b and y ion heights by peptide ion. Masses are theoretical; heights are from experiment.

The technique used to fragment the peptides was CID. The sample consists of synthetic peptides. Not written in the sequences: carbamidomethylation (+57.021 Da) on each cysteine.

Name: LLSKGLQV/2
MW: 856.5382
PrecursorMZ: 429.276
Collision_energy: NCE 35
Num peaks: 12
227.175 39 b2
246.145 3 y2
314.207 2 b3
370.737 33 b7++
372.734 4 y7++
416.250 2 y4
442.302 2 b4
544.345 2 y5
612.408 7 b6
631.377 100 y6
740.466 19 b7
744.461 4 y7

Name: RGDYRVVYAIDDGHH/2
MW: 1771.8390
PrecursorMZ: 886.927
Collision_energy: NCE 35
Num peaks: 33
329.157 33 b3
350.157 11 y3
423.733 1 b7++
465.184 15 y4
492.220 2 b4
505.264 1 b8++
563.270 2 y10++
580.211 2 y5
597.325 3 b10++
641.320 2 y11++
648.321 2 b5
654.838 26 b11++
693.295 3 y6
712.352 100 b12++
722.852 3 y12++
740.863 9 b13++
747.390 2 b6
764.332 3 y7
780.365 5 y13++
809.392 98 b14++
846.458 16 b7
927.396 3 y8
1009.521 5 b8
1026.464 2 y9
1080.558 1 b9
1125.532 2 y10
1193.643 7 b10
1308.670 43 b11
1423.696 29 b12
1444.697 51 y12
1559.724 4 y13
1616.745 2 y14
1617.777 3 b14

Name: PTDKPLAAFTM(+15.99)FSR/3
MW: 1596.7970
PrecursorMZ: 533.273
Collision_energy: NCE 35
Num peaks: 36
175.119 8 y1
199.108 8 b2
262.151 11 y2
270.145 3 b5++
278.631 4 y4++
314.135 13 b3
326.687 7 b6++
329.155 30 y5++
362.205 25 b7++
397.724 56 b8++
402.689 51 y6++
409.219 46 y3
438.208 8 y7++
442.230 17 b4
471.258 47 b9++
473.726 15 y8++
521.782 48 b10++
539.282 6 b5
556.255 54 y4
578.795 11 y10++
595.300 20 b11++
642.842 14 y11++
652.366 15 b6
657.302 100 y5
668.834 15 b12++
700.356 63 y12++
712.350 11 b13++
723.404 29 b7
750.879 50 y13++
794.441 45 b8
804.371 52 y6
875.408 17 y7
941.509 16 b9
946.445 7 y8
1042.557 2 b10
1156.582 5 y10

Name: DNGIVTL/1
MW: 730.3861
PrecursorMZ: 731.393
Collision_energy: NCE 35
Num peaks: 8
230.077 4 b2
287.099 16 b3
332.218 5 y3
400.183 50 b4
499.251 100 b5
502.324 4 y5
600.299 64 b6
616.366 1 y6

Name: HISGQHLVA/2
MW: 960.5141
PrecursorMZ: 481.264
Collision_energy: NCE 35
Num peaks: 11
189.123 2 y2
251.150 10 b2
330.664 28 b6++
387.206 88 b7++
436.741 100 b8++
439.266 2 y4
523.262 4 b5
660.321 8 b6
711.378 15 y7
773.405 5 b7
824.462 2 y8

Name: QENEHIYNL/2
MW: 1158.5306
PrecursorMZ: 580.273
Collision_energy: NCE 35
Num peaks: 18
246.145 31 y2
258.108 4 b2
372.151 2 b3
409.208 20 y3
451.722 3 y7++
457.704 2 b7++
501.194 7 b4
514.725 100 b8++
516.243 5 y8++
522.292 8 y4
638.253 7 b5
659.351 5 y5
751.337 26 b6
788.394 2 y6
902.437 11 y7
914.400 32 b7
1028.443 3 b8
1031.479 1 y8